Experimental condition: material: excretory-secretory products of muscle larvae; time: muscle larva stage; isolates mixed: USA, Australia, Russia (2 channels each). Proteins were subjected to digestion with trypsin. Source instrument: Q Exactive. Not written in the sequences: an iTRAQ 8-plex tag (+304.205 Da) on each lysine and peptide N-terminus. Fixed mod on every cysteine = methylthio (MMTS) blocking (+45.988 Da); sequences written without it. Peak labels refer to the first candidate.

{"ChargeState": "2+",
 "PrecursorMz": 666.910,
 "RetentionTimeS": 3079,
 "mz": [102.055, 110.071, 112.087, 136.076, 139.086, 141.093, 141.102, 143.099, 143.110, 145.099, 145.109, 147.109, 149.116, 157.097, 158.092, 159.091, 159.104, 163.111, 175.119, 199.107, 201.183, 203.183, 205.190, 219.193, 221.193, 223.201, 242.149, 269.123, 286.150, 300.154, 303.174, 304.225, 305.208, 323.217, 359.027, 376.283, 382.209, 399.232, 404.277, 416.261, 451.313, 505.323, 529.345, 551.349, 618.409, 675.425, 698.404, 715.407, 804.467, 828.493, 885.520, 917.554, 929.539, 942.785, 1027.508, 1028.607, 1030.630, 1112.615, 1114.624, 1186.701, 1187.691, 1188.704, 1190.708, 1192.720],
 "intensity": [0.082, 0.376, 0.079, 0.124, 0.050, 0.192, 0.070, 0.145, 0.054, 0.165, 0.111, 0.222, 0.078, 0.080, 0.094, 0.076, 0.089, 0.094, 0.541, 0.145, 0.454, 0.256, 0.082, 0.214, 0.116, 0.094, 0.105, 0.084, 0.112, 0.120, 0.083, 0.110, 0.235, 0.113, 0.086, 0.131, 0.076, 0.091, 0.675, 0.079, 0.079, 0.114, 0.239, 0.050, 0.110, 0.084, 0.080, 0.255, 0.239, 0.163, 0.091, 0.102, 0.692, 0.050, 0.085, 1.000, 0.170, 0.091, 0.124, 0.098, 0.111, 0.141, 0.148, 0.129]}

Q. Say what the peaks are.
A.
y1 +R: 175.12
y2 +Q: 303.17
y3 +L: 416.26
y4 +I: 529.35
y6 +GE: 715.41
y7 +L: 828.49
y8 +T: 929.54
b1 +V: 404.28
b2 +T: 505.32
b3 +L: 618.41
b4 +G: 675.43
b5 +E: 804.47
b6 +I: 917.55
b7 +L: 1030.63
y1-NH3: 158.09
y2-NH3: 286.15
y3-NH3: 399.23
a1: 376.28
int(LGE): 300.15
imm. E: 102.06
imm. R-NH3: 112.09

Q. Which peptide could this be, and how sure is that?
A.
#1 VTLGEILQR: secure